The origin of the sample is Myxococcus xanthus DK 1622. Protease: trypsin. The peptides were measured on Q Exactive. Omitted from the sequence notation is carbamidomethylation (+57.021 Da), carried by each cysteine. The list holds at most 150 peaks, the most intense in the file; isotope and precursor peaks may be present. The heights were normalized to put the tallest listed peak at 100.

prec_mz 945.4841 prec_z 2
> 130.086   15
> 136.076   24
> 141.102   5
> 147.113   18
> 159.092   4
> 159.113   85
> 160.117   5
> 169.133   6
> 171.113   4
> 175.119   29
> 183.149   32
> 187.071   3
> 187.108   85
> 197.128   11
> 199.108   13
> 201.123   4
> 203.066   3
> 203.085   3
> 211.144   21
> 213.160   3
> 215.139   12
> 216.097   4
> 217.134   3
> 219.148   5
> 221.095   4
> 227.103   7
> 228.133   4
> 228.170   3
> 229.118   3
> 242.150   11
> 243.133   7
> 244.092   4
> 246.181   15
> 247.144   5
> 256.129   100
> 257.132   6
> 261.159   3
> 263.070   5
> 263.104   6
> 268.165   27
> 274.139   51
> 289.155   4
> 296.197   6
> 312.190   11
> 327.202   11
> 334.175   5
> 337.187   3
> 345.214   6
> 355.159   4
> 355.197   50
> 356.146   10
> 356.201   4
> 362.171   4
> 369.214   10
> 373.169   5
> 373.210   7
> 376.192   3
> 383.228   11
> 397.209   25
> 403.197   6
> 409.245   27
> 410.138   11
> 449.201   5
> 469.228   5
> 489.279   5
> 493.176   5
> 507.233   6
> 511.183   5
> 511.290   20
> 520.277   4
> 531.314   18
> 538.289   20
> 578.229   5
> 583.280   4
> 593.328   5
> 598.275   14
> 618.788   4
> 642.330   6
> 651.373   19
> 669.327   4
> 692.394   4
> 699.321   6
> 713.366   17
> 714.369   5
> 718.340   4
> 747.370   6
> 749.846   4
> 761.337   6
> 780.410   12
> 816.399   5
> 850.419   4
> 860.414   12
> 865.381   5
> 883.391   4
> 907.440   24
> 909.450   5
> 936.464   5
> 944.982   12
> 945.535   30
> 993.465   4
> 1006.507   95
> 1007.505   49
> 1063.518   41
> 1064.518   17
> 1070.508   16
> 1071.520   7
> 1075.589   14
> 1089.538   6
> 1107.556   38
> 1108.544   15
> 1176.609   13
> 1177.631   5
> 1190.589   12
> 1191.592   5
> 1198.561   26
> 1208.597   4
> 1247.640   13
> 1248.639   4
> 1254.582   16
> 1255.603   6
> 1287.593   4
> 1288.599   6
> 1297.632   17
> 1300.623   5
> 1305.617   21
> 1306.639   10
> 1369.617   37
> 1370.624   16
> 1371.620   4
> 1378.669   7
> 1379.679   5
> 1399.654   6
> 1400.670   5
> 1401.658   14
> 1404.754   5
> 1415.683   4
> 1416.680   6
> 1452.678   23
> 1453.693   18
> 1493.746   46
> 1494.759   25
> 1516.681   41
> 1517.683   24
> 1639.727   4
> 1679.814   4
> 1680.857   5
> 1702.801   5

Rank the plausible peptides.
PIGEPVVQYGPFVMNSR
Posterior probability: 99%

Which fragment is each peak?
175.119 (y1 +R), 376.192 (y3 +NS), 507.233 (y4 +M), 850.419 (y7 +PFV), 907.440 (y8 +G), 1070.508 (y9 +Y), 1198.561 (y10 +Q), 1297.632 (y11 +V), 1493.746 (y13 +PV), 747.370 (y13(2+)), 1679.814 (y15 +GE), 211.144 (b2 +PI), 268.165 (b3 +G), 397.209 (b4 +E), 593.328 (b6 +PV), 692.394 (b7 +V), 1378.669 (y12-H2O), 183.149 (a2), 369.214 (a4), 936.464 (precursor-H2O(2+)), 136.076 (Imm-Y), 1071.520 (y9 isotope), 1379.679 (y12-H2O isotope), 1494.759 (y13 isotope)

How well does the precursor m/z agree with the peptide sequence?
The calculated m/z is 945.4826, so the error is +1.6 ppm.

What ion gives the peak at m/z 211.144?
The ion observed at m/z 211.144 is b2. It represents the first 2 residues (PI), charge 1+.

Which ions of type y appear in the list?
y1, y3, y4, y7, y8, y9, y10, y11, y13 and y15.

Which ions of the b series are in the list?
b2, b3, b4, b6 and b7.